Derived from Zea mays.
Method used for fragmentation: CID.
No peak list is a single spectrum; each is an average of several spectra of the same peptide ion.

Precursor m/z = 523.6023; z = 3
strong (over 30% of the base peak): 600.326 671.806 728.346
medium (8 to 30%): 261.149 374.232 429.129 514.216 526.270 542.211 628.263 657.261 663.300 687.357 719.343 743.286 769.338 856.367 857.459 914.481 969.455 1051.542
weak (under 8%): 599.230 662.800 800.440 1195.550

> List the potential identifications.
{"ILC[Carbamidomethyl]MHGGLSPELNK": 0.99}

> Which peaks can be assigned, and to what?
y2 261.149
y3 374.232
y5 600.326
y6 687.357
y7 800.440
y8 857.459
y9 914.481
y10 1051.542
y10^2+ 526.270
y12^2+ 671.806
y13^2+ 728.346
b7 769.338
b9 969.455
b11 1195.550
y12-H2O^2+ 662.800
y12-NH3^2+ 663.300
y13-H2O^2+ 719.343
internal-C[Carbamidomethyl]MH 429.129
internal-LC[Carbamidomethyl]MH 542.211

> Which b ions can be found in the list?
b7, b9 and b11.

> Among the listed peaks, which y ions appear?
y2, y3, y5, y6, y7, y8, y9, y10, y12 and y13.